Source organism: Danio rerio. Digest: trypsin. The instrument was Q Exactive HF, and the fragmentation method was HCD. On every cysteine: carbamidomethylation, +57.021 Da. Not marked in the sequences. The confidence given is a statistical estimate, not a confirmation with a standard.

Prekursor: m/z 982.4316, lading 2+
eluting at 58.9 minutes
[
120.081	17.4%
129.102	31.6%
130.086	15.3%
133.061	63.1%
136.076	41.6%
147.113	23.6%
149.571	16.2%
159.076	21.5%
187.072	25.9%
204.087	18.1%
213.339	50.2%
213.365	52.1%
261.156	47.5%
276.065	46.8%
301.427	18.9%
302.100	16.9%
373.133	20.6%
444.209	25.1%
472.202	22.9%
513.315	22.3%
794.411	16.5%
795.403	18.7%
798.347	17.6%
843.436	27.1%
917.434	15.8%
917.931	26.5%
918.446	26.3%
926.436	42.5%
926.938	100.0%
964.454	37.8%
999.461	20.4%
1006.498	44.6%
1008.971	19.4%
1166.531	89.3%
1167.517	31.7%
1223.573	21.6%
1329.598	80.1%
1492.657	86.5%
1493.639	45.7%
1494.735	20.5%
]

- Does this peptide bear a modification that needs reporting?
  No reportable modification.

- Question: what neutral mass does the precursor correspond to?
  1962.849 Da, obtained as 2 × (m/z − 1.00728).

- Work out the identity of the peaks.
  513.32 y5; 843.44 y8 +SEN; 1006.50 y9 +Y; 1166.53 y10 +C; 1329.60 y11 +Y; 1492.66 y12 +Y; 187.07 b2 +AD; 373.13 b4 +EG; 472.20 b5 +V; 159.08 a2; 444.21 a5; 302.10 DEG internal; 136.08 Y immonium

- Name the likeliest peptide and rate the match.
  ADEGVYYCYSENPLGAR (firm)

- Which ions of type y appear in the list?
  y5, y8, y9, y10, y11 and y12.

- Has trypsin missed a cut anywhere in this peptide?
  No.

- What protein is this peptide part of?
  V-set and immunoglobulin domain-containing protein 10 (vsig10, B0CLX4), residues 380 to 396.

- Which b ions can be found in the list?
  b2, b4 and b5.